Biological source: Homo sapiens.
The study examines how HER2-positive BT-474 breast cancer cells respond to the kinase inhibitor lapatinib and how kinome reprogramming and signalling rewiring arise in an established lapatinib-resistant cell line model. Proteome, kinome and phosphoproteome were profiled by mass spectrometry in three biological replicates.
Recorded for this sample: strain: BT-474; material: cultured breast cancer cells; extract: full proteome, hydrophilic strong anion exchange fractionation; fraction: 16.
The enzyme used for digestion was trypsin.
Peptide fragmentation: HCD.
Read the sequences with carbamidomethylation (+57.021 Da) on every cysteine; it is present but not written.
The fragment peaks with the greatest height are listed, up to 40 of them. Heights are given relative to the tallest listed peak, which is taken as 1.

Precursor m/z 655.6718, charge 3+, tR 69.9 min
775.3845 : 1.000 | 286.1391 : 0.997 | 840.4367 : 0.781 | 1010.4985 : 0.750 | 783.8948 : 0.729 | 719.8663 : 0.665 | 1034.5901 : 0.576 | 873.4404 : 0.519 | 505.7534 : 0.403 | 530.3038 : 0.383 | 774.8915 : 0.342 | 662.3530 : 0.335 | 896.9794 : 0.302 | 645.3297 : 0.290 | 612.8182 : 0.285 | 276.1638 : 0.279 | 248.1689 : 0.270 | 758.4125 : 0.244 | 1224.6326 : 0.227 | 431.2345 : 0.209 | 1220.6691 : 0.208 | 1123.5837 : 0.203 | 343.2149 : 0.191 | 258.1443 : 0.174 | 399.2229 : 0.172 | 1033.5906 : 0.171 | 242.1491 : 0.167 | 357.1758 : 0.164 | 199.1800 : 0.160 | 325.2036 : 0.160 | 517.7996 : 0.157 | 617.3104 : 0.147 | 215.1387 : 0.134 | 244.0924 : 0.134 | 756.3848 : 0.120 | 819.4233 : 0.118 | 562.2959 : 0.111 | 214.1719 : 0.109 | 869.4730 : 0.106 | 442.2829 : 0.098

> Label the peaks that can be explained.
431.2345 → y4
530.3038 → y5
645.3297 → y6
758.4125 → y7
873.4404 → y8
1010.4985 → y9
505.7534 → y9^2
1123.5837 → y10
562.2959 → y10^2
1224.6326 → y11
612.8182 → y11^2
662.3530 → y12^2
719.8663 → y13^2
783.8948 → y14^2
840.4367 → y15^2
896.9794 → y16^2
286.1391 → b2
399.2229 → b3
774.8915 → y14-H2O^2
775.3845 → y14-NH3^2
258.1443 → a2
215.1387 → int(TL)
242.1491 → int(IQ)
244.0924 → int(QD)
357.1758 → int(IQD)

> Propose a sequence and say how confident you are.
[+43.0058]-EIIQDVTLHDLDVANAR
Assignment confidence: confident
Close rivals: n/a

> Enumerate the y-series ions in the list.
y4, y5, y6, y7, y8, y9, y10, y11, y12, y13, y14, y15 and y16.

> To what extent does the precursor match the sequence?
Calc. m/z 655.6727, error -1.4 ppm.

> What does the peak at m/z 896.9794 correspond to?
The ion y16^2 gives the peak at m/z 896.9794; it corresponds to the last 16 residues (IIQDVTLHDLDVANAR), charge 2+.

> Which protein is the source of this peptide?
RuvB-like 1 (RUVBL1, Q9Y265), residues 233 to 249.